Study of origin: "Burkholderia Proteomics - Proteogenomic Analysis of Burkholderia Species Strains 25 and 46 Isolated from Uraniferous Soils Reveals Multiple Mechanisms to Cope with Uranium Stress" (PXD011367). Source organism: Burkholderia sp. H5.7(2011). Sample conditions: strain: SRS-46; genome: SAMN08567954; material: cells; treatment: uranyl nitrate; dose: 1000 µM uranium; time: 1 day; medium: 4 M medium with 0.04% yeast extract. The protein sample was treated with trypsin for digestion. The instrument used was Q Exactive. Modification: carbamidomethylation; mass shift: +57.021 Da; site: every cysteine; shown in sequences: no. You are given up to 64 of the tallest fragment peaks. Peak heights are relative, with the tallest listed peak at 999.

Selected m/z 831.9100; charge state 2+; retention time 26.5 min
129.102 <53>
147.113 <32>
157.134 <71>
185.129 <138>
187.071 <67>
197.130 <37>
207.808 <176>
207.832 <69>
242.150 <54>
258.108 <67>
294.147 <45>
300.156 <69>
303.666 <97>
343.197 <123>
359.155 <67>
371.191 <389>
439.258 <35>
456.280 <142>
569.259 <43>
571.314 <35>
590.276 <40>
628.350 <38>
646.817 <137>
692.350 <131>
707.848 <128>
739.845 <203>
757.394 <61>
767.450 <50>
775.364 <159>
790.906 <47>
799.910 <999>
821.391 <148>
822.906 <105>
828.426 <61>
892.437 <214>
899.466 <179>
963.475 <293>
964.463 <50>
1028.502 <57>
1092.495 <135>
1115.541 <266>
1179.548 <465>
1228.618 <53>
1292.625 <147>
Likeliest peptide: LAGELSEAAEGRGGAM[Oxidation]K
Confidence: 99%
Mods: oxidation on M16; Molecular formula: C67H115N21O26S; Calculated monoisotopic mass: 1661.8043 Da; Mass error: +0.7 ppm; Backbone bonds with an ion: 13 of 16; Neutral mass: 1661.805 Da; Order not fixed by the main ion series: R12-A15
Fragment matches: 129.102 y1-H2O; 147.113 y1; 157.134 a2; 185.129 b2; 187.071 GE internal; 242.150 b3; 258.108 AGE internal; 294.147 y2; 300.156 GEL internal; 343.197 a4; 359.155 SEAA internal; 371.191 b4; 571.314 b6; 590.276 y12(2+); 628.350 y7-CH4SO; 646.817 y13(2+); 692.350 y7; 707.848 y15-CH4SO(2+); 739.845 y15(2+); 757.394 y8-CH4SO; 775.364 y16(2+); 799.910 parent-CH4SO(2+); 821.391 y8; 822.906 parent-H2O(2+); 892.437 y9; 899.466 y10-CH4SO; 963.475 y10; 1028.502 b11; 1092.495 y11; 1115.541 y12-CH4SO; 1179.548 y12; 1292.625 y13